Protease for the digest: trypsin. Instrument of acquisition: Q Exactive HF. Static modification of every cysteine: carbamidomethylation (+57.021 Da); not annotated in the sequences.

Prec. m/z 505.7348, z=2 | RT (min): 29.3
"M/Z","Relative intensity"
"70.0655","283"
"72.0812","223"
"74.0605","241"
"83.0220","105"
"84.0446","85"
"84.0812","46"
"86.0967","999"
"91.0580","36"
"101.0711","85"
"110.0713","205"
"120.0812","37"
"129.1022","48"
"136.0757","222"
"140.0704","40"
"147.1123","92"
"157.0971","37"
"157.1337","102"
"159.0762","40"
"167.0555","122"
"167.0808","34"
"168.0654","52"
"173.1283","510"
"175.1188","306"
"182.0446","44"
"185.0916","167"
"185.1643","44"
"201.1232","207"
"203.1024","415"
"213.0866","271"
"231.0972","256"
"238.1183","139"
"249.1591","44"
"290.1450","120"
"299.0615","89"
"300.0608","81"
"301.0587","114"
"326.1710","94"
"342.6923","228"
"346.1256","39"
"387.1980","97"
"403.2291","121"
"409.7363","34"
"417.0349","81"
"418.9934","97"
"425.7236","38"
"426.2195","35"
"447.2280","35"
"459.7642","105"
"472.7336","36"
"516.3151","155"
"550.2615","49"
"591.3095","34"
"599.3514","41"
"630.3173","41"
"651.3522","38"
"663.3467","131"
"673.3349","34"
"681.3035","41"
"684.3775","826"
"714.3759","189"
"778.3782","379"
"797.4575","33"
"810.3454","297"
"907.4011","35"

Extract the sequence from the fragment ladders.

Charge 2+ and m/z 505.7348 put the neutral mass of the precursor at 1009.455 Da.

y series, reading in from the C-terminus, initial value water plus a proton (19.018):
y1 175.1188: +156.1010 = R
y2 290.1450: +115.0262 = D
y3 387.1980: +97.0530 = P
y4 550.2615: +163.0635 = Y
y5 681.3035: +131.0420 = M
y6 810.3454: +129.0419 = E
From the last y ion to the whole peptide (MH+): 200.12 = possibly L/I + S, or T + V

These singly charged ions give only part of the sequence: {200.12}EMYPDR.

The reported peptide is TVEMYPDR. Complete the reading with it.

200.12: TV, 200.116 by calculation
Its calculated mass is 1009.454 Da, and the precursor gives 1009.455.

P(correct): 99%
Peak assignments: 70.0655 -> imm. P; 72.0812 -> imm. V; 74.0605 -> a1; 84.0446 -> imm. E-18; 136.0757 -> imm. Y; 173.1283 -> a2; 175.1188 -> y1; 201.1232 -> b2; 290.1450 -> y2; 387.1980 -> y3; 550.2615 -> y4; 681.3035 -> y5; 810.3454 -> y6